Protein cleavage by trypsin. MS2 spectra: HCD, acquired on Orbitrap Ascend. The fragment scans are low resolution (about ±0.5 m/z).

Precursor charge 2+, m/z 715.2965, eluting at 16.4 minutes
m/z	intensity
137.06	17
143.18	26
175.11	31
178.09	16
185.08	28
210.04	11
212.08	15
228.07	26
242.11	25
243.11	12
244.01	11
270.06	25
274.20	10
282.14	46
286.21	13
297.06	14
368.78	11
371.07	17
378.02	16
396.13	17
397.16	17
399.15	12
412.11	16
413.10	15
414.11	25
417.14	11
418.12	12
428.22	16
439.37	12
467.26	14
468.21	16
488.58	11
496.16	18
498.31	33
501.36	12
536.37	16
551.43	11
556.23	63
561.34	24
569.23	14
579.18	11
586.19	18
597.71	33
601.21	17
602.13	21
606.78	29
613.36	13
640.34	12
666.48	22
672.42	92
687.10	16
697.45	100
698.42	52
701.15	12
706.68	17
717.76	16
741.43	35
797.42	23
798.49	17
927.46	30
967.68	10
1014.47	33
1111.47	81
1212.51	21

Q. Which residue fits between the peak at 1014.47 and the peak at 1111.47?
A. The separation is 97.00, consistent with proline (P) at residue mass 97.05.

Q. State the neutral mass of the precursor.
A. Neutral mass: 1428.578 Da; formula: (m/z − 1.00728) × 2.

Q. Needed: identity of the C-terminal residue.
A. Arginine (R)

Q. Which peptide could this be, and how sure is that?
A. {"GC[Carbamidomethyl]TPSGEGADSEPR[Label:13C(6)15N(4)]": 0.99}

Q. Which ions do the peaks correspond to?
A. 185.08 is y1 | 282.14 is y2 | 498.31 is y4 | 556.23 is y11^2 | 606.78 is y12^2 | 613.36 is y5 | 741.43 is y7 | 927.46 is y9 | 1014.47 is y10 | 1111.47 is y11 | 1212.51 is y12